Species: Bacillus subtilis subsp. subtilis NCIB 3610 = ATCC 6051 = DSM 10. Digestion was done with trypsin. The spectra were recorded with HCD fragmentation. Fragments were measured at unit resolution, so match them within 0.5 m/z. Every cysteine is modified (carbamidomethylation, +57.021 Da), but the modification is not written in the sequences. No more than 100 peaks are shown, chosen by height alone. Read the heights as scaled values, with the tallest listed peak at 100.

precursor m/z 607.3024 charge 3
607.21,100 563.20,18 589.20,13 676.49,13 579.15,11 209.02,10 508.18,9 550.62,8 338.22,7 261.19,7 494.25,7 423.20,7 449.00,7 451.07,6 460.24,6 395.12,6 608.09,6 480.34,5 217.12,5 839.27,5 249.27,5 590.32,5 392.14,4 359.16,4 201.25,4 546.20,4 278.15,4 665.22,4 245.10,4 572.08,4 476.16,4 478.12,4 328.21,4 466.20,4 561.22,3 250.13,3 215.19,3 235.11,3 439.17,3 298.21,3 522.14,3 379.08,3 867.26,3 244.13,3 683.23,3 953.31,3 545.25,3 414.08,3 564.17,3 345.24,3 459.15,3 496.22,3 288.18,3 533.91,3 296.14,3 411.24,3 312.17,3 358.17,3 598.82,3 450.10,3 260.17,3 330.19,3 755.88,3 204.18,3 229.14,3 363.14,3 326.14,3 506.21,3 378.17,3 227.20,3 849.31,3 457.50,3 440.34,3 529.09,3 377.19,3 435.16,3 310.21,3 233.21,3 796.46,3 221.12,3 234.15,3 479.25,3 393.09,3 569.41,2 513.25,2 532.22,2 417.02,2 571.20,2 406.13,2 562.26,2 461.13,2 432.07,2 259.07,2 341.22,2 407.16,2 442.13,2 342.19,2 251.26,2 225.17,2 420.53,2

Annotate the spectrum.
mz,ion
563.20,y6+
676.49,y13++ or y7+
209.02,b2-H2O+
261.19,y3+
449.00,y5+
839.27,y8+
392.14,y4+
867.26,b8+
683.23,b6+
953.31,y9+
564.17,y6+ isotope
450.10,y5+ isotope
204.18,y2+
227.20,b2+
796.46,b7+
569.41,y11++

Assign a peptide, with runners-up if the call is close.
EPEIVDLANYINGMGGK, probability 99%

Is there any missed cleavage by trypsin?
No.

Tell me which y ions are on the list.
y2, y3, y4, y5, y6, y8, y9 and y11.

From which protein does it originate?
UDP-N-acetylglucosamine 1-carboxyvinyltransferase 1 (murAA, P70965), residues 190 to 206.

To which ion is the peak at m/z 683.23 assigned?
The signal at m/z 683.23 is annotated b6+: the first 6 residues (EPEIVD), charge 1+.